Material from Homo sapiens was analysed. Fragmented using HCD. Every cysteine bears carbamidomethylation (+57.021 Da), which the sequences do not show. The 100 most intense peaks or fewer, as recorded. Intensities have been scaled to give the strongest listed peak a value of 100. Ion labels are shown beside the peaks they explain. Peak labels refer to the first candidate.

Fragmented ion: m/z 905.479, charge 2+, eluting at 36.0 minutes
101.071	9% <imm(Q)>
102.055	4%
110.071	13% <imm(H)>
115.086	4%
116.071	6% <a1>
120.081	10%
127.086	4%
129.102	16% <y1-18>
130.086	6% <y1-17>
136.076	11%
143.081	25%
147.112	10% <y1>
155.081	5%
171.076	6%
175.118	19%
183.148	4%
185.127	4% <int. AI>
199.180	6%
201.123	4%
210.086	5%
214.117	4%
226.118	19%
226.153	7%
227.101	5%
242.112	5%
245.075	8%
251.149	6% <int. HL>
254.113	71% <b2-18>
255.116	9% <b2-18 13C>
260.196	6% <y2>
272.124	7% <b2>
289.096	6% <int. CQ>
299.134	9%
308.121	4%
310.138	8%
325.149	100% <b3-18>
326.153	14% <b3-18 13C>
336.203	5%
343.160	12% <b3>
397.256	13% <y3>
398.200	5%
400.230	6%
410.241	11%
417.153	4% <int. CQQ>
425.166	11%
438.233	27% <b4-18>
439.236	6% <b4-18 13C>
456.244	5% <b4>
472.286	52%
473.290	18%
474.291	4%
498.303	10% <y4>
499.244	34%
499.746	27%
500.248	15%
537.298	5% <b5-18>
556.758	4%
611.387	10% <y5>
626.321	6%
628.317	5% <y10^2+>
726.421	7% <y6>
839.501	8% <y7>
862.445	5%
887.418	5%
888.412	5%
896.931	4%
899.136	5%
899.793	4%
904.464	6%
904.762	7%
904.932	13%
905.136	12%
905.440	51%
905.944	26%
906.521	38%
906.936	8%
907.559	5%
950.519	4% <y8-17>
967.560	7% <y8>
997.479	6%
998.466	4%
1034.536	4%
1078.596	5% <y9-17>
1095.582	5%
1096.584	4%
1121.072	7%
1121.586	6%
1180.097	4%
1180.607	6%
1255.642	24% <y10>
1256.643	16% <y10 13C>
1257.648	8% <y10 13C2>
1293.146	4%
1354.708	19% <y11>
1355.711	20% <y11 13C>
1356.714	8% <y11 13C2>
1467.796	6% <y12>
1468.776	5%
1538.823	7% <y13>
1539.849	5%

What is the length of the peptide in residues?
A total of 15 residues.

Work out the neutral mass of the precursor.
The neutral mass is 1808.943 Da, from (m/z − 1.00728) × 2.

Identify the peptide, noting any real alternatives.
[+42.0106]-TQAIVCQQLDLTHLK, almost certain, 99%